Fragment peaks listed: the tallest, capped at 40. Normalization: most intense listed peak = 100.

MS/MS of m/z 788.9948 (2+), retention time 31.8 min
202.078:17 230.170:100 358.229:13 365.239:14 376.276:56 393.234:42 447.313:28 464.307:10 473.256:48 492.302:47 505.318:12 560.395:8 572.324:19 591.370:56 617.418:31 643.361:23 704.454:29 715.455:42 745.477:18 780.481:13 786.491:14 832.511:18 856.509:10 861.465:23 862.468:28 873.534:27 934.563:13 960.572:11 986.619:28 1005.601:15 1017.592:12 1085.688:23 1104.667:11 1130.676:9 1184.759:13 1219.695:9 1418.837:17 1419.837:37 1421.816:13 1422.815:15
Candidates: {"[+229.1629]-YVVIQQGIAK[+229.1629]": 0.99}
Modifications: a TMT 6/10/11-plex tag on the N-terminus and a TMT 6/10/11-plex tag on K10
Chemical formula: C68[13C]8H127N15[15N]2O18
Matched intensity: 62%
Backbone bonds with an ion: 9 of 9
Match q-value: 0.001
Measured neutral mass: 1575.975 Da
Matched peaks: y1 at 376.276, y2 at 447.313, y3 at 560.395, y4 at 617.418, y5 at 745.477, y6 at 873.534, y7 at 986.619, y8 at 1085.688, y9 at 1184.759, b1 at 393.234, b2 at 492.302, b3 at 591.370, b4 at 704.454, b5 at 832.511, b6 at 960.572, b7 at 1017.592, b8 at 1130.676, y6-NH3 at 856.509, a1 at 365.239, a2 at 464.307, p-NH3 2+ at 780.481, tag ion at 230.170

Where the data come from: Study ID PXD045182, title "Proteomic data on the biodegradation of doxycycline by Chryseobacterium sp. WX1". This one is from Chryseobacterium sp. P567. Experimental condition: strain: WX1; material: cells; time: 24 h; medium: doxycycline degradation medium. The proteins underwent trypsin digestion. The peptide ions were fragmented by HCD; the mass spectrometer was Orbitrap Exploris 480.